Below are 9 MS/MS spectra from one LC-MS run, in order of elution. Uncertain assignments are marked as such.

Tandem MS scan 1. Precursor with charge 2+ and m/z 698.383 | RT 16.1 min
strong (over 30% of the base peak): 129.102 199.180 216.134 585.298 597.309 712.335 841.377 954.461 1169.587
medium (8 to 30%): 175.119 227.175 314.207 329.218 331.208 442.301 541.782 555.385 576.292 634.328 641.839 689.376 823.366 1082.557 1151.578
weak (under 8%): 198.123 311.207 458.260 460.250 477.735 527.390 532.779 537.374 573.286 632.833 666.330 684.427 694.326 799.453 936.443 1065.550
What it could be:
  IISKIEN[+0.9840]HEGVR (0.99)
Modifications: deamidation on N7 | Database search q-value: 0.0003 | Protein match: Pyruvate kinase PKM (PKM, P14618) | Neutral mass: 1394.751 Da
Assigned peaks:
y5 597.31
y7 841.38
y8 954.46
y10 1169.59
internal SK 216.13
a2 199.18
y10++ 585.30
y6 712.34
b2 227.18
b5 555.39
y10-H2O++ 576.29
y3 331.21
y9++ 541.78
y11++ 641.84
y9 1082.56
y1 175.12
y7-H2O 823.37
internal ISK 329.22
precursor-H2O++ 689.38
b4 442.30
y10-H2O 1151.58
b3 314.21
b7 799.45
y4 460.25
b5-H2O 537.37
y8-H2O 936.44
internal ISK-H2O 311.21
y6-H2O 694.33
b6 684.43
internal SK-H2O 198.12
y9-H2O++ 532.78
internal SKIE 458.26
y8++ 477.74
y11-H2O++ 632.83
b9 1065.55
a5 527.39

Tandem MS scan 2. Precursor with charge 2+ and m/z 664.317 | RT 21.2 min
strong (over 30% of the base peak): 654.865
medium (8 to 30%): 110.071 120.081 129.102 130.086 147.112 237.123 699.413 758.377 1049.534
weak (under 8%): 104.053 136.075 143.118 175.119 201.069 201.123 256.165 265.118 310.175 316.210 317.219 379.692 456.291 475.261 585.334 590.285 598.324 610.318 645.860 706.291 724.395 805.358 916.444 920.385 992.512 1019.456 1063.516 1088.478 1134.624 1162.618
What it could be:
  TYFSAPAN[+0.9840]GRDK (0.98)
Modifications: deamidation on N8 | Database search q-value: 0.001 | Protein match: Collagen alpha-6(VI) chain (COL6A6, A6NMZ7) | Neutral mass: 1326.619 Da
Assigned peaks:
y1-H2O 129.10
y1 147.11
y7 758.38
a2 237.12
Imm-F 120.08
y1-NH3 130.09
b2 265.12
y9 916.44
y10 1063.52
y4 475.26
y7++ 379.69
y5 590.29
Imm-Y 136.08

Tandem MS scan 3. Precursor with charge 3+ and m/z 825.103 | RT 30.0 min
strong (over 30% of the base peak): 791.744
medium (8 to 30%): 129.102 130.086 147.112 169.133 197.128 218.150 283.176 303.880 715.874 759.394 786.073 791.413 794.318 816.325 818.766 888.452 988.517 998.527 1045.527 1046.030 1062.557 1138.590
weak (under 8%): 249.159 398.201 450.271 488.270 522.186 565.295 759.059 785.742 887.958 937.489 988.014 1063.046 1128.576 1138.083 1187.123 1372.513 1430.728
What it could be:
  VPGKDTVTKDNGIRPSSLEQMAK selected as M+2 (0.90)
Modifications: none | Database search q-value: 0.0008 | Protein match: Trifunctional enzyme subunit beta, mitochondrial (HADHB, P55084) | Neutral mass: 2472.287 Da (M+2 peak)
Assigned peaks:
y22+++ 13C 791.74
y19++ 13C 1046.03
y22+++ 791.41
y1-H2O 129.10
y21++ 13C 1138.59
y13++ 715.87
y16++ 13C 888.45
y18++ 13C 988.52
precursor-NH3+++ 818.77
y1 147.11
internal PGK 283.18
y19++ 1045.53
y21+++ 13C 759.39
y2 218.15
y1-NH3 130.09
b2 197.13
a2 169.13
internal PGKD 398.20
y18++ 988.01
y21+++ 759.06
y21++ 1138.08
y16++ 887.96
y17++ 937.49
y10-H2O 1128.58
y13 1430.73

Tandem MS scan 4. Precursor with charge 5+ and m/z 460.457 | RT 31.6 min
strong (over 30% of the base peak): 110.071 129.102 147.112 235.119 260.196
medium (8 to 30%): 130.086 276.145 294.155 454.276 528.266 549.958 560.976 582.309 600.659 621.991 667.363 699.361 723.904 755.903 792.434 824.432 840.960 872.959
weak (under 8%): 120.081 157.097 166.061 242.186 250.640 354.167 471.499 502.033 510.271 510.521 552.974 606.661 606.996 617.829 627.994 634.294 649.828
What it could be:
  GVHPHIVEM[+15.9949]DRRPGIIVDLK selected as M+1 (0.55)
  GVHPHIVEMDRRP[+15.9949]GIIVDLK selected as M+1 (0.35)
Localization is not certain.
Protein match: Nebulette (NEBL, O76041) | Neutral mass: 2297.249 Da (M+1 peak)
Assigned peaks (best match):
a2 129.10
y2 260.20
Imm-H 110.07
y1 147.11
internal HP 235.12
y1-NH3 130.09
b3 294.16
b3-H2O 276.15
b5 528.27
y2-H2O 242.19
b2 157.10
y14+++ 552.97

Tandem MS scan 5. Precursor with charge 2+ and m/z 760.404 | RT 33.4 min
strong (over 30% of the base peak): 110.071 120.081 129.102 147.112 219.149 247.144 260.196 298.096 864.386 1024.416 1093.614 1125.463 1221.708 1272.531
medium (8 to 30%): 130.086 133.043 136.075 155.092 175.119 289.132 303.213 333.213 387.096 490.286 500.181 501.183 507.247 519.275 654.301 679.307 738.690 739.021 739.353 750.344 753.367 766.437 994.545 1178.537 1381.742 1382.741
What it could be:
  HC[+57.0215]KVEVYLTELK selected as M+1 (0.99)
Modifications: carbamidomethylation on C2 | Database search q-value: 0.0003 | Protein match: Ubiquitin carboxyl-terminal hydrolase 15 (USP15, Q9Y4E8) | Neutral mass: 1518.793 Da (M+1 peak)
Assigned peaks:
Imm-H 110.07
y1-H2O 129.10
b2 298.10
y1 147.11
y10 1221.71
y2 260.20
y9 1093.61
y8 994.55
y1-NH3 130.09
y11 13C 1382.74
Imm-Y 136.08
y4 490.29
y11 1381.74
y6 766.44
b6 753.37
b4-H2O 507.25
Imm-C(cam) 133.04
b5 654.30

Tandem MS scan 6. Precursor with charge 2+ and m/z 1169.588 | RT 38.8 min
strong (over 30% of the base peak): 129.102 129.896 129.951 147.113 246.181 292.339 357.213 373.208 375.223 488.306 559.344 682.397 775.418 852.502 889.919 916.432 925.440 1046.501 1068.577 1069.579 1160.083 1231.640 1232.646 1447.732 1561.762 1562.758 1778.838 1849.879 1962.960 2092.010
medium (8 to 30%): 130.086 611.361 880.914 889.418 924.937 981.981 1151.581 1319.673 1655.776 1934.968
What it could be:
  VRAVNAAGLSEYSQ[+0.9840]DSEAIEVK selected as M+1 (0.75)
  VRAVNAAGLSEYSQDSEAIEVK selected as M+2 (0.15)
The 1 Da shift has two readings: isotope or deamidation.
Protein match: Myomesin-1 (MYOM1, P52179) | Neutral mass: 2337.161 Da (M+1 peak)
Assigned peaks (best match):
y2 246.18
b15 1562.76
precursor-H2O++ 1160.08
b18++ 925.44
y3-H2O 357.21
b9 852.50
y7 775.42
b11 13C 1069.58
y3 375.22
b12 13C 1232.65
b20 2092.01
b18 1849.88
b17 1778.84
y1 147.11
b19 1962.96
b17++ 889.92
y4 488.31
b7 682.40
b11 1068.58
y5 559.34
b12 1231.64
y1-H2O 129.10
b20++ 1046.50
b14 1447.73
b18-H2O++ 916.43
b17-H2O++ 880.91
b19++ 981.98
y15 1655.78
y1-NH3 130.09
b6 611.36

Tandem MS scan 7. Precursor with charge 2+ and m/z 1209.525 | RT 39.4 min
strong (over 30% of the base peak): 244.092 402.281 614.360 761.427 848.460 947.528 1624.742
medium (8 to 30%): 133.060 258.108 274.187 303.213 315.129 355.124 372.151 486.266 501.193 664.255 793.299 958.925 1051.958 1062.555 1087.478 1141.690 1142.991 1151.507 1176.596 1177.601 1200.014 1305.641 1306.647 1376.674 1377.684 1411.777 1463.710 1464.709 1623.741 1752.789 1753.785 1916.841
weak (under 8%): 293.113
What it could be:
  DQAGEYEC[+57.0215]SAENDVSFPDVRK selected as M+2 (0.99)
Modifications: carbamidomethylation on C8 | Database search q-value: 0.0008 | Protein match: Neuronal growth regulator 1 (NEGR1, Q7Z3B1) | Neutral mass: 2417.035 Da (M+2 peak)
Assigned peaks:
y5 614.36
y3 402.28
y7 848.46
b2 244.09
y14 13C 1624.74
y6 761.43
y8 947.53
y13 13C 1464.71
y10 13C 1177.60
y15 13C 1753.79
y11 13C 1306.65
y10 1176.60
b5 501.19
precursor-NH3++ 1200.01
y12 13C 1377.68
y14 1623.74
b3 315.13
y13 1463.71
y11 1305.64
y12 1376.67
y2 303.21
y9 1062.56
b7 793.30
y15 1752.79
b4 372.15
internal AGE 258.11
b6 664.26
b4-NH3 355.12
internal EY 293.11

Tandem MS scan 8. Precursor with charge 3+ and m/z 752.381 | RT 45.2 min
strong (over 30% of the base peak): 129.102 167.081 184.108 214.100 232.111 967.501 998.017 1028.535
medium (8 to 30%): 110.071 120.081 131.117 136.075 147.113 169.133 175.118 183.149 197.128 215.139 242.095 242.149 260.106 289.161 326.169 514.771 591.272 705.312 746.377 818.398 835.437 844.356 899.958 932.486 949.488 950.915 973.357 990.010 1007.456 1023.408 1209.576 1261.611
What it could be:
  QMPVEMSRPAVPLLNSNNEK selected as M+1 (0.99)
Modifications: none | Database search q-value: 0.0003 | Protein match: Platelet endothelial cell adhesion molecule (PECAM1, P16284) | Neutral mass: 2254.121 Da (M+1 peak)
Assigned peaks:
y18++ 998.02
y9 1028.54
a2 232.11
y1-H2O 129.10
y16++ 899.96
internal PV-CO 169.13
precursor-NH3+++ 746.38
b2-H2O 242.10
y7 818.40
y17++ 949.49
y1 147.11
y6 705.31
y9++ 514.77
b2 260.11
internal PV 197.13
b11-NH3 1209.58
y15++ 835.44
internal PVE 326.17
y5 591.27

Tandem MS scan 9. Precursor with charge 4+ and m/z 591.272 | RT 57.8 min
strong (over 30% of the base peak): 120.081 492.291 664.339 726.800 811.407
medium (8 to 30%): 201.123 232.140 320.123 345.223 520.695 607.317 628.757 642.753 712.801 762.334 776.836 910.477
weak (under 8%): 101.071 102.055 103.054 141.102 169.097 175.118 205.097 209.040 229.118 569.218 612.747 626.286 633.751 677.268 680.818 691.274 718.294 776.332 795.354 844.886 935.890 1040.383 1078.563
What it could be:
  VEESTQVGGDPFPAVFGDFLGR + a calcium ion in place of two protons (+37.947 Da) (site open) (0.90)
Protein match: Filamin-C (FLNC, Q14315) | Neutral mass: 2361.059 Da
Assigned peaks:
Imm-F 120.08
y6 664.34
y7 811.41
y4 492.29
y5 607.32
y3 345.22
a2 201.12
y2 232.14
y8 910.48
internal FGD 320.12
b2 229.12
y15++ 795.35
internal PA 169.10
y1 175.12
b10 1040.38
y10 1078.56
Imm-E 102.06
internal FG 205.10
Imm-Q 101.07
y16++ 844.89
internal PA-CO 141.10

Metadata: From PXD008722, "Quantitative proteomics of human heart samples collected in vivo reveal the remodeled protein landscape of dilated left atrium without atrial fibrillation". Origin (species): Homo sapiens. Sample conditions: material: right atrium biopsy; clinical group: mitral valve regurgitation; fraction: 2. Protein cleavage by trypsin. The measurements used Q Exactive as the mass spectrometer and HCD for fragmentation.